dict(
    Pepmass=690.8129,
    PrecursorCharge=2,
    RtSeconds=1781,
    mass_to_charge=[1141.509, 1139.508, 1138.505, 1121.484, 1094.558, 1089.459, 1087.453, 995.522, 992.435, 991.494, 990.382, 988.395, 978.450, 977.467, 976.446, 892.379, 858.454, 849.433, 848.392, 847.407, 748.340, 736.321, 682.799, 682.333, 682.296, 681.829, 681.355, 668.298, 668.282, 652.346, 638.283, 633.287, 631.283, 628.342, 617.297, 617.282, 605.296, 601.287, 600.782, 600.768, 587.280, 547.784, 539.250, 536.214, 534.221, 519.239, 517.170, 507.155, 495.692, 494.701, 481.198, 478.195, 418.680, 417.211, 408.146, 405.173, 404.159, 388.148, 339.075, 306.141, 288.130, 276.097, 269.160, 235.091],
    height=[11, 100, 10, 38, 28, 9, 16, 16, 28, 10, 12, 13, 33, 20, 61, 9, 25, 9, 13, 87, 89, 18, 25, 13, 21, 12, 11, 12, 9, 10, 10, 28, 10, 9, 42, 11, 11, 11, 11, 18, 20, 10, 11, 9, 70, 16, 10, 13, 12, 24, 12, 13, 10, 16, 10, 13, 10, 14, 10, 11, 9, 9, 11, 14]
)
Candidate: [Delta:H(2)C(2)]-SQYEVMAEQNR - high
Modified residues: an acetaldehyde adduct on the N-terminus; Monoisotopic mass: 1379.6140 Da; Precursor mass error: -2.0 ppm; Intensity explained: 46%; Bonds covered: 5 of 10; Species: Homo sapiens; Measured neutral mass: 1379.611 Da; Order not fixed by the main ion series: S1-Q2, A7-R11
Peak identities: [(617.297, "y5"), (748.340, "y6"), (847.407, "y7"), (976.446, "y8"), (1139.508, "y9"), (405.173, "b3"), (534.221, "b4"), (633.287, "b5"), (1121.484, "y9-H2O"), (388.148, "b3-NH3"), (682.296, "parent-NH3++"), (682.799, "parent-NH3++ M+1")]

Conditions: Biological source: Homo sapiens. Sample details: material: esophagogastric junction tissue. Cleavage enzyme: trypsin. Instrument of acquisition: autoflex.